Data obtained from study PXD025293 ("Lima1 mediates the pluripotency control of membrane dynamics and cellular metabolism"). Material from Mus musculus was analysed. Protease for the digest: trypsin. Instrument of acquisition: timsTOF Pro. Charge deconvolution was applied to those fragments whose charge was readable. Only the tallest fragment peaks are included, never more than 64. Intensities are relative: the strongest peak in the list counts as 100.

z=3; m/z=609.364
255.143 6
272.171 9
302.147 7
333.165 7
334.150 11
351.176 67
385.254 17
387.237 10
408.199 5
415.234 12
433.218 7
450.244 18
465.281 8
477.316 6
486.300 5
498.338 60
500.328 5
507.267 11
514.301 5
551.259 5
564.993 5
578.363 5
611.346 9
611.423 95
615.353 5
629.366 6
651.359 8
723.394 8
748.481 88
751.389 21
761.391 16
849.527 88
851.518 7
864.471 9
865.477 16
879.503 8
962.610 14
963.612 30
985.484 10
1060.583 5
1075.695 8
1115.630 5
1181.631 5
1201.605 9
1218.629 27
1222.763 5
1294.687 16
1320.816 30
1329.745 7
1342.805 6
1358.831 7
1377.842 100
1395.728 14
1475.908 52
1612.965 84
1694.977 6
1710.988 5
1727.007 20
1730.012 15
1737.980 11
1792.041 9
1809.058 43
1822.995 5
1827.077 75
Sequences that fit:
1. VNHVGPFLLTHLLLPR | very high
Molecular formula: C87H140N24O19; Intensity explained: 58%; Cleavages seen: 14 of 15; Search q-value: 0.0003; Source protein: Dehydrogenase/reductase SDR family member 13 (Dhrs13, Q5SS80); Neutral mass: 1825.070 Da
Ion assignments:
y2	272.171
y3	385.254
y4	498.338
y5	611.423
y6	748.481
y7	849.527
y8	962.610
y9	1075.695
y10	1222.763
y13	1475.908
y14	1612.965
y15	1727.007
b3	351.176
b4	450.244
b5	507.267
b7	751.389
b8	864.471
y2-NH3	255.143
y12-H2O	1358.831
b3-H2O	333.165
b3-NH3	334.150
b4-NH3	433.218
b10-H2O	1060.583
a7	723.394
int GPF	302.147
int NHVG	408.199
int GPFL	415.234
int LLTH	465.281
int HLLL	477.316